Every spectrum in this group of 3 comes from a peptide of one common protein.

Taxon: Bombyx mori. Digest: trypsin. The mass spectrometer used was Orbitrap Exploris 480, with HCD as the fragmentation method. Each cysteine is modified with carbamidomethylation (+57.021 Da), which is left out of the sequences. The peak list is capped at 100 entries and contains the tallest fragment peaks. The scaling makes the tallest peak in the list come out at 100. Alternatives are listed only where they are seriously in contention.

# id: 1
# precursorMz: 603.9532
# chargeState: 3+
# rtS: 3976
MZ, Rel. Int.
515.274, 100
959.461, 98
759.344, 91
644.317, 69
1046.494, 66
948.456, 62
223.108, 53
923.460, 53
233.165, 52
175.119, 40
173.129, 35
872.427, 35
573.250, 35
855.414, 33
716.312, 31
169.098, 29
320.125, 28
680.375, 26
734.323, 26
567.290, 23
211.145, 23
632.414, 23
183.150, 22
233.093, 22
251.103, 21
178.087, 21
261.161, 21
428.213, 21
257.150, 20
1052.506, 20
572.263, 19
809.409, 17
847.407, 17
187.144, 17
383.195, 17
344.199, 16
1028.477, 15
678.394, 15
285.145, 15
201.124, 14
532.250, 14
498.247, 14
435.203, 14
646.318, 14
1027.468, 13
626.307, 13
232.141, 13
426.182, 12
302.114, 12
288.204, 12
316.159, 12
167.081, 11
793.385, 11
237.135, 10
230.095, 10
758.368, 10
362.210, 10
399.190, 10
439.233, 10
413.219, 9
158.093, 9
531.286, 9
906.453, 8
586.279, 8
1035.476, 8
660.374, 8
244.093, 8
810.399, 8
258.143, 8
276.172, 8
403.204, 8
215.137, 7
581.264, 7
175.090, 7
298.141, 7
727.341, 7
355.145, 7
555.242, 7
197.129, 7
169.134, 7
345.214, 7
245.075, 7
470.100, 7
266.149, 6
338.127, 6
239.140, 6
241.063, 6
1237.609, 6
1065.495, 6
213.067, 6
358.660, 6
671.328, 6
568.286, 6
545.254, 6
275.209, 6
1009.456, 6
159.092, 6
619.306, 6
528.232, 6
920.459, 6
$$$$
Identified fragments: 435.203 y3+, 572.263 y4+, 671.328 y5+, 758.368 y6+, 855.414 y7+, 428.213 y7++, 1027.468 y9+, 1237.609 y11+, 619.306 y11++, 355.145 b3+, 426.182 b4+, 573.250 b5+, 258.143 y2-NH3+, 1009.456 y9-H2O+, 555.242 b5-H2O+, 759.344 b14-H2O++, 230.095 a2+, 545.254 a5+, 1028.477 y9+ isotope
Peptide candidates:
1. CPPAFPIGDPSVHCQK, confident

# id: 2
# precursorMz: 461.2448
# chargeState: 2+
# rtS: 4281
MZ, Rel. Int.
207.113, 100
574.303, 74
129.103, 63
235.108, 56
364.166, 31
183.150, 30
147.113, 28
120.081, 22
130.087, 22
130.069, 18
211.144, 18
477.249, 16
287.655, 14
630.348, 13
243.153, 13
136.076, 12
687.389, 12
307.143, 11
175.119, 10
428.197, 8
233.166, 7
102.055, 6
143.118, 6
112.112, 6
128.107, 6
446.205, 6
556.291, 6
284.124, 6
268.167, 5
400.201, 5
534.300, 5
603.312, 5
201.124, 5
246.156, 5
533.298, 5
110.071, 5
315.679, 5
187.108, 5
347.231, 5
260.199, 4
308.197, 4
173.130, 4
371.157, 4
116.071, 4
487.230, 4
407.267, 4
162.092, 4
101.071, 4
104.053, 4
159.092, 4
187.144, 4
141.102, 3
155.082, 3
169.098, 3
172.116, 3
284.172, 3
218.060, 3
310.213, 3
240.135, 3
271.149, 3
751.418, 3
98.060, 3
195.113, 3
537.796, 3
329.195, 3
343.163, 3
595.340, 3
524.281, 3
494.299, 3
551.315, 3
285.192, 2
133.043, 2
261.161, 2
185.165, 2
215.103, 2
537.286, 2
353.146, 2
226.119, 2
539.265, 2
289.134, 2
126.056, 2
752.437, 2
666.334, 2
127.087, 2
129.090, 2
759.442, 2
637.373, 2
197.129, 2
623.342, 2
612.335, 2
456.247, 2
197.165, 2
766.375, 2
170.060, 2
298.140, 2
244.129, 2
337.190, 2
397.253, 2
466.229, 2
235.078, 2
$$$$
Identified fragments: 147.113 y1+, 307.143 y2+, 364.166 y3+, 477.249 y4+, 574.303 y5+, 287.655 y5++, 687.389 y6+, 235.108 b2+, 129.103 y1-H2O+, 130.087 y1-NH3+, 289.134 y2-H2O+, 207.113 a2+, 183.150 int. IP-CO, 211.144 int. IP, 218.060 int. GC, 233.166 int. FI-CO, 261.161 int. FI, 268.167 int. PLG, 428.197 int. PLGC, 120.081 imm F, 133.043 imm C(cam)
Peptide candidates:
1. SFIPLGCK, fairly confident

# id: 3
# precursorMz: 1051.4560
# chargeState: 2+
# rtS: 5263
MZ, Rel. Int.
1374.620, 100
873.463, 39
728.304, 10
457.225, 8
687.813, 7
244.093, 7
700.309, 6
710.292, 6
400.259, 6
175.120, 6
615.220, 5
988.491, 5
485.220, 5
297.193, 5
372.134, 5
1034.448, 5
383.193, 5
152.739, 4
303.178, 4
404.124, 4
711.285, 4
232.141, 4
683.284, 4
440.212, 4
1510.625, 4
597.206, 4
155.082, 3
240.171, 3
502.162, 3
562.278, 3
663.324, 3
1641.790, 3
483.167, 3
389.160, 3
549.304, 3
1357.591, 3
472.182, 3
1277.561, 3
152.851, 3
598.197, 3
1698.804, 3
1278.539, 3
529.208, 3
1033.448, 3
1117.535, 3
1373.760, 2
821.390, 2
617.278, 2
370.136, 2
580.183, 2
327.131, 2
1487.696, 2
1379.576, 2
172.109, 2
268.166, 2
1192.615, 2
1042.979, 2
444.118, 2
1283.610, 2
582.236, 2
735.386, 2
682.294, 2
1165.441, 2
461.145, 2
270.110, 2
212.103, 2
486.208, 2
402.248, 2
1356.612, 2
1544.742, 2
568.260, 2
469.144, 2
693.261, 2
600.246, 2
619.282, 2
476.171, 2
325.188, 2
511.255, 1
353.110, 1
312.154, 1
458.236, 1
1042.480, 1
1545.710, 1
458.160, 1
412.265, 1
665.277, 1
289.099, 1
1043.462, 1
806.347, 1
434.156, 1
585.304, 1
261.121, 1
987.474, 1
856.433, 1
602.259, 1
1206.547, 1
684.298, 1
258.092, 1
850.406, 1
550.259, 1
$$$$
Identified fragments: 175.120 y1+, 232.141 y2+, 303.178 y3+, 402.248 y4+, 562.278 y5+, 663.324 y6+, 873.463 y8+, 988.491 y9+, 1117.535 y10+, 1277.561 y11+, 1374.620 y12+, 687.813 y12++, 1487.696 y13+, 1641.790 y15+, 821.390 y15++, 1698.804 y16+, 244.093 b2+, 404.124 b3+, 461.145 b4+, 615.220 b6+, 728.304 b7+, 856.433 y8-NH3+, 550.259 y10-H2O++, 1356.612 y12-H2O+, 1357.591 y12-NH3+, 444.118 b4-NH3+, 597.206 b6-H2O+, 598.197 b6-NH3+, 710.292 b7-H2O+, 711.285 b7-NH3+, 700.309 a7+, 155.082 int. GP, 212.103 int. GPG, 258.092 int. PC, 268.166 int. PGI, 289.099 int. QC, 325.188 int. GPGI, 372.134 int. CGPG, 502.162 int. PCED
Peptide candidates:
1. DQCGPGIPCEDPLTCVAGR, confident

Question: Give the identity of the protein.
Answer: Dumpy (692894, A0A8R2QU45).